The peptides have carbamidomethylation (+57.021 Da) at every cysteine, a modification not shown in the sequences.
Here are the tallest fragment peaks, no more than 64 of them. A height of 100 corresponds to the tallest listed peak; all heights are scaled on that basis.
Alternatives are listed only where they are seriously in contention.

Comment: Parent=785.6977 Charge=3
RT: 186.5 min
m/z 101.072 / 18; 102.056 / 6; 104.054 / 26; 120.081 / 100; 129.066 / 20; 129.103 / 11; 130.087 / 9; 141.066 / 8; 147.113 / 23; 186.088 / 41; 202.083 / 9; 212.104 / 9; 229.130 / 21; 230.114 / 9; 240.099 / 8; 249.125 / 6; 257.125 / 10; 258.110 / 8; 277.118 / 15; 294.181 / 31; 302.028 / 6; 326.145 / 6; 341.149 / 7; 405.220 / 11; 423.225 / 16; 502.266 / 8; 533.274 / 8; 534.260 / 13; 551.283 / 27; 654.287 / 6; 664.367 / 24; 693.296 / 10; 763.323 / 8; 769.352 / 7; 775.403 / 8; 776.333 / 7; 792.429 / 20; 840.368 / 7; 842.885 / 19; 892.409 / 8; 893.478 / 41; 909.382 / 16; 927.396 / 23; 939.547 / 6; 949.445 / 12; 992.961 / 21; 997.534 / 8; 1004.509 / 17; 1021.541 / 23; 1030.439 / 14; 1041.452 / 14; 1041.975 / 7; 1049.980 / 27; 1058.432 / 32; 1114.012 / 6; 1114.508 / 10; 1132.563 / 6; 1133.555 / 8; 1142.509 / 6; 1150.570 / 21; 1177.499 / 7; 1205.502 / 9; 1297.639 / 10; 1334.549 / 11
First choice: unknown
Neutral mass: 2354.071 Da

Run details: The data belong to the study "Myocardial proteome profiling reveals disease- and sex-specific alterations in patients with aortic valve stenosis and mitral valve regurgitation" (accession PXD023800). Sample species: Homo sapiens. The sample: run type: pooled QC; method: Q Exactive HF-X, label-free data-dependent acquisition, unfractionated. Enzyme used for proteolysis: trypsin. The data were collected using HCD fragmentation.